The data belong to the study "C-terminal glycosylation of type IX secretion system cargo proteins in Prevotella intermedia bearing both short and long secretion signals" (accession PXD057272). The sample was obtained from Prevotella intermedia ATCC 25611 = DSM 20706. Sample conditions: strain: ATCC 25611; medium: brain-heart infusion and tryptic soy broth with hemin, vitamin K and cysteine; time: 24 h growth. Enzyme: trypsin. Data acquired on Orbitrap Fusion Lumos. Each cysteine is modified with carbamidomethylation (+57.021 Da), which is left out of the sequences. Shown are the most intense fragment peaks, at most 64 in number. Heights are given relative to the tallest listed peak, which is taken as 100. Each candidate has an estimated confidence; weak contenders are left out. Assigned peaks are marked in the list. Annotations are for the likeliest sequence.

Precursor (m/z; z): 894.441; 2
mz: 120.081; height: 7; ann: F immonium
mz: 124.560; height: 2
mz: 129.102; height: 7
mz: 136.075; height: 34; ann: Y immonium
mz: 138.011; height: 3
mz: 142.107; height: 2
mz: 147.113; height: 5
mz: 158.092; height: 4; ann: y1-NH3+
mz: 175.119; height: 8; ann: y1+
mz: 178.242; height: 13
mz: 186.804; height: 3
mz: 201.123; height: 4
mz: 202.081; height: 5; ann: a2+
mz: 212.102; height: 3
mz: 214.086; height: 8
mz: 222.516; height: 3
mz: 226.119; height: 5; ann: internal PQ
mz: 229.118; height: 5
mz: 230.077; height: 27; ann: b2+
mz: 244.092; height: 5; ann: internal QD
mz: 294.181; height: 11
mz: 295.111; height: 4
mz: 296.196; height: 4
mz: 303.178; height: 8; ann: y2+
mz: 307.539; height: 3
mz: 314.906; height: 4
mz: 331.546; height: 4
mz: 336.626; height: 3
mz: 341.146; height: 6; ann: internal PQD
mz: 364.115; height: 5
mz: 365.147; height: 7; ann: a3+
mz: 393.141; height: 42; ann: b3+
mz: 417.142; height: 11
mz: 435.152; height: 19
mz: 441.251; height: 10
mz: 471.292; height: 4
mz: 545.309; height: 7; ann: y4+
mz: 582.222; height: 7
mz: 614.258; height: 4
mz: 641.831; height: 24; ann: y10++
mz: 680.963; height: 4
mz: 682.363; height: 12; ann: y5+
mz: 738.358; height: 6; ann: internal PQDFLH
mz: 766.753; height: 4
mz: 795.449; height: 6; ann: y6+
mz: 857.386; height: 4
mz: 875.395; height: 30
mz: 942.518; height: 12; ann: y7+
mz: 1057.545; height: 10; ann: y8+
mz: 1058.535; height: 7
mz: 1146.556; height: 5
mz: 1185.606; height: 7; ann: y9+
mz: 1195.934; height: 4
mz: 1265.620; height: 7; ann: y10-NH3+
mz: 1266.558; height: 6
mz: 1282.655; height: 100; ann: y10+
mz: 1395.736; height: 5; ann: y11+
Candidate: NDYLPQDFLHLEQR (almost certain, 99%)
Modified residues: none
Calculated monoisotopic mass: 1786.8638 Da
Share of listed intensity explained: 62%
Cleavages seen: 11 of 13
Termini: one end was not made by the enzyme
Residues whose order the peaks leave open: N1-D2, L11-E12